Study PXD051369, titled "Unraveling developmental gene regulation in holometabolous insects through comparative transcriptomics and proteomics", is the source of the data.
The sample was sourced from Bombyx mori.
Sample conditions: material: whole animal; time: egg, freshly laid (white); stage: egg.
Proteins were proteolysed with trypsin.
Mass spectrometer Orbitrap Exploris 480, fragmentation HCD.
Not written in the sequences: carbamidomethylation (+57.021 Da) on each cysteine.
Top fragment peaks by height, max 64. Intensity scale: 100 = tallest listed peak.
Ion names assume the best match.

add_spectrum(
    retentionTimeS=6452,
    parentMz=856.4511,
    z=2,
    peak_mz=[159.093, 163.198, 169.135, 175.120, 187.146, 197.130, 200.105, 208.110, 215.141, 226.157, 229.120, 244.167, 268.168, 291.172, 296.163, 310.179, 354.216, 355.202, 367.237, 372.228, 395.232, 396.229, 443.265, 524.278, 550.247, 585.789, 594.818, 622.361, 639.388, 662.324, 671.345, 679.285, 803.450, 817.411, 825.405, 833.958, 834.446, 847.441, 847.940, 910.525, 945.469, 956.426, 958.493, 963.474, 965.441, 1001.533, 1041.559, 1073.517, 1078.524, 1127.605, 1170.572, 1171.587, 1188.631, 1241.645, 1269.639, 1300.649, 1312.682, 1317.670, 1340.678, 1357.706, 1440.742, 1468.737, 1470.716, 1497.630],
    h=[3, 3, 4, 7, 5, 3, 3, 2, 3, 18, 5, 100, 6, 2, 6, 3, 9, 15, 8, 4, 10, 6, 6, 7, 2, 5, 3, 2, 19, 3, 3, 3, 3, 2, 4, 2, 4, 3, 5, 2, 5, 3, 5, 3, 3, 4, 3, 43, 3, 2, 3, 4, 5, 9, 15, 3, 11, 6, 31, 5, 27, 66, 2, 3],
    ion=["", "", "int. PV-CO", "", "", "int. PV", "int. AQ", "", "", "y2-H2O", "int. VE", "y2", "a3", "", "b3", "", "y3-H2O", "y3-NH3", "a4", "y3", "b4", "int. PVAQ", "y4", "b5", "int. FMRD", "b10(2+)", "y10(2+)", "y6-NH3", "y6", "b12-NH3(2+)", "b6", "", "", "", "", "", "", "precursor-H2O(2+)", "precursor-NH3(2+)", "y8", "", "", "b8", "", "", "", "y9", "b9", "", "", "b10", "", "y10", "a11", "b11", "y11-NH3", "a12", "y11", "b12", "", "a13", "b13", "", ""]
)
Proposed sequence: (-17.03)-QAIVEFMRDPVAQPK (firm)
Elemental formula: C77H122N20O22S
Matched intensity: 85%
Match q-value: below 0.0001
Observed mass: 1710.888 Da
Residues whose order the peaks leave open: Q1-I3, P14-K15